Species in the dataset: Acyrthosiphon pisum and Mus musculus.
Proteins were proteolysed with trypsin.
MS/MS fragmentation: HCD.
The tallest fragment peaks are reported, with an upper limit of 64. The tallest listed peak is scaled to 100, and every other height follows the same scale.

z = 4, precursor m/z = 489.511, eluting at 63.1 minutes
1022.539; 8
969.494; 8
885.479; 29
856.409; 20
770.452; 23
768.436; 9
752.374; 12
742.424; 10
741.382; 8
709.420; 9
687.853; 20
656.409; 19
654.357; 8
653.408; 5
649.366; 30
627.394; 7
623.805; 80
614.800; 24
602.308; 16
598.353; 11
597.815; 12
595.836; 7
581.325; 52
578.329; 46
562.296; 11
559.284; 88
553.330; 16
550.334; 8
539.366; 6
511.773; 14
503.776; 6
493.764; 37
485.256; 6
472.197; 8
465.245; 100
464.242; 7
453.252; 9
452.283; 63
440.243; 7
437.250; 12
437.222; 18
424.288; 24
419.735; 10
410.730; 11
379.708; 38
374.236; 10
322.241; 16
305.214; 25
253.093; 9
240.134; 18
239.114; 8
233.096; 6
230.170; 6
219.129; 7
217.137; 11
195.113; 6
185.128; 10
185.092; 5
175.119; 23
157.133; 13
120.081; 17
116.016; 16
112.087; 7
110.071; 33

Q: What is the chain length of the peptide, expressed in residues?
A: 13 residues long.

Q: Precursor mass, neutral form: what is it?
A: Taking the proton mass 1.00728 off the m/z and then multiplying by 4 gives 1954.015 Da.

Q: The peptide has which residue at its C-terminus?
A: R, that is, arginine.

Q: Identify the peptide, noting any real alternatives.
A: FEK(+304.21)EMIDRIPC(+57.02)GR, probability 99%

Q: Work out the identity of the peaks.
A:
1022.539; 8 [n/a]
969.494; 8 [n/a]
885.479; 29 [n/a]
856.409; 20 [y7-NH3]
770.452; 23 [n/a]
768.436; 9 [n/a]
752.374; 12 [n/a]
742.424; 10 [n/a]
741.382; 8 [y6-NH3]
709.420; 9 [b3]
687.853; 20 [n/a]
656.409; 19 [n/a]
654.357; 8 [n/a]
653.408; 5 [n/a]
649.366; 30 [n/a]
627.394; 7 [n/a]
623.805; 80 [y10++]
614.800; 24 [y10-H2O++]
602.308; 16 [y5]
598.353; 11 [n/a]
597.815; 12 [n/a]
595.836; 7 [n/a]
581.325; 52 [n/a]
578.329; 46 [n/a]
562.296; 11 [n/a]
559.284; 88 [y9++]
553.330; 16 [n/a]
550.334; 8 [n/a]
539.366; 6 [n/a]
511.773; 14 [n/a]
503.776; 6 [n/a]
493.764; 37 [y8++]
485.256; 6 [b5++]
472.197; 8 [y4-NH3]
465.245; 100 [n/a]
464.242; 7 [n/a]
453.252; 9 [n/a]
452.283; 63 [n/a]
440.243; 7 [n/a]
437.250; 12 [n/a]
437.222; 18 [y7++]
424.288; 24 [n/a]
419.735; 10 [b4++]
410.730; 11 [b4-H2O++]
379.708; 38 [y6++]
374.236; 10 [n/a]
322.241; 16 [n/a]
305.214; 25 [tag ion]
253.093; 9 [n/a]
240.134; 18 [n/a]
239.114; 8 [n/a]
233.096; 6 [n/a]
230.170; 6 [n/a]
219.129; 7 [n/a]
217.137; 11 [n/a]
195.113; 6 [n/a]
185.128; 10 [n/a]
185.092; 5 [n/a]
175.119; 23 [y1]
157.133; 13 [n/a]
120.081; 17 [Imm-F]
116.016; 16 [n/a]
112.087; 7 [Imm-R-NH3]
110.071; 33 [n/a]

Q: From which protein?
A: 2,4-dienoyl-CoA reductase [(3E)-enoyl-CoA-producing], mitochondrial (Decr1, Q9CQ62, Mus musculus), residues 258 to 270.

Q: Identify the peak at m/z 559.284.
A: The peak at m/z 559.284 comes from y9++, that is, the last 9 residues (MIDRIPCGR), charge 2+.

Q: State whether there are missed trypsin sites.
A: The count is 2, after K3 and R8.